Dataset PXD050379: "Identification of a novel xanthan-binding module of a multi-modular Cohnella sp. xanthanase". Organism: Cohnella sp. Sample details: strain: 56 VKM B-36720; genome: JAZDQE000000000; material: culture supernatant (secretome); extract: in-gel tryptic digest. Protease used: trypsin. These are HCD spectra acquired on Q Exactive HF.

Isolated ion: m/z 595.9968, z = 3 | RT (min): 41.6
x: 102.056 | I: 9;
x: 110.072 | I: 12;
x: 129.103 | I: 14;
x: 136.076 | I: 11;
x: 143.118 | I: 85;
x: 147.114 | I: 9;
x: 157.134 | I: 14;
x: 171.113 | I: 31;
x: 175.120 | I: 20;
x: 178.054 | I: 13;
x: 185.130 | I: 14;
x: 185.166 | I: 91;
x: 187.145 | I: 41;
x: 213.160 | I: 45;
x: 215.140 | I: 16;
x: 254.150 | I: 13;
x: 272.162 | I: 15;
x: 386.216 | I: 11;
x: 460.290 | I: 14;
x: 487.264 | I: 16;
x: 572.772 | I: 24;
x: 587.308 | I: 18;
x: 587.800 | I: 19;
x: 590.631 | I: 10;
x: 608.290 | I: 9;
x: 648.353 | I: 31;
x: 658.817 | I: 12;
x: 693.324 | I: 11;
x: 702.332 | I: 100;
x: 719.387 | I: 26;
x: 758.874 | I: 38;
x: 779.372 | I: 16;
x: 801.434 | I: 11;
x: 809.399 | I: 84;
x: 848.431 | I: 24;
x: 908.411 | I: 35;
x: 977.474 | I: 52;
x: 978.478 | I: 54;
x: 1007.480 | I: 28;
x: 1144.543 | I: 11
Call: LAAEILDASNNTGAAVKK
Match probability: 60%
Alternative assignments: something else, 40%
Observed mass: 1784.969 Da
Peak annotations: 102.056 is imm E, 129.103 is y1-H2O, 147.114 is y1, 157.134 is a2, 185.130 is b2, 386.216 is y8-NH3^2+, 801.434 is y16^2+
Likely interfering peptide: GITISTAHVEYETPNR, 3+, precursor 596.64. Ions: 171.113 is b2, 175.120 is y1, 272.162 is b3, 487.264 is y4, 779.372 is y6, 908.411 is y7, 1007.480 is y8, 1144.543 is y9